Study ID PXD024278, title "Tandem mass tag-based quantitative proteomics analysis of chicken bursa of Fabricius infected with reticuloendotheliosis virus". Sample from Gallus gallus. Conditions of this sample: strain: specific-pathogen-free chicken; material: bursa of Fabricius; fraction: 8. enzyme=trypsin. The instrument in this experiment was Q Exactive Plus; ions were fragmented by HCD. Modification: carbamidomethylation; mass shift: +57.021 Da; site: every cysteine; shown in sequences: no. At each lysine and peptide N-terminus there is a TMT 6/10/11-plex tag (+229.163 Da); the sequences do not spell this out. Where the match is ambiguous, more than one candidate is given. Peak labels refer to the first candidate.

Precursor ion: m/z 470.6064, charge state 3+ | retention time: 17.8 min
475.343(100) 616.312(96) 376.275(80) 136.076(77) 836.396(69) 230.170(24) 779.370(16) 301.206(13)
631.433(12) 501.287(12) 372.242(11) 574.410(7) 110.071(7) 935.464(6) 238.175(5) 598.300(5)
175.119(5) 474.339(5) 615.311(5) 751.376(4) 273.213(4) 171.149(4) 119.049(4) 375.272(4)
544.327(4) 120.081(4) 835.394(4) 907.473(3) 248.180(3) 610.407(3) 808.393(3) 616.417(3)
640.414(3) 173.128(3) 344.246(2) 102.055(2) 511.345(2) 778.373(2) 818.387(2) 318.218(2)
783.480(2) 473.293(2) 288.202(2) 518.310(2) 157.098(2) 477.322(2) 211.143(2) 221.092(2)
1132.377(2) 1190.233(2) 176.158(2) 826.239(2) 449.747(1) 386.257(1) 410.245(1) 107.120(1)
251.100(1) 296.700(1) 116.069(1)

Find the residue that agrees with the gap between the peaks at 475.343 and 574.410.
The separation is 99.067, consistent with valine (V) at residue mass 99.068.

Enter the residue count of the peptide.
The peptide is 9 residues long.

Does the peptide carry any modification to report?
None to report.

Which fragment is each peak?
102.055 [imm. E] | 136.076 [imm. Y] | 157.098 [int. GV] | 221.092 [int. YG] | 230.170 [tag ion] | 238.175 [y2(2+)] | 273.213 [a1] | 301.206 [b1] | 344.246 [a2] | 372.242 [b2] | 376.275 [y1] | 473.293 [a3] | 475.343 [y2] | 501.287 [b3] | 574.410 [y3] | 598.300 [b4-H2O] | 616.312 [b4] | 631.433 [y4] | 751.376 [a5] | 779.370 [b5] | 818.387 [b6-H2O] | 836.396 [b6] | 907.473 [a7] | 935.464 [b7]

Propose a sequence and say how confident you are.
- AAEDYGVVK (confidence 0.99)

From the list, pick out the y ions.
y1, y2, y3 and y4.

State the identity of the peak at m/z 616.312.
The m/z 616.312 peak is b4, meaning the first 4 residues (AAED), charge 1+.

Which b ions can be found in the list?
b1, b2, b3, b4, b5, b6 and b7.

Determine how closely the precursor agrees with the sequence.
The theoretical m/z is 470.6062, which gives an error of +0.4 ppm.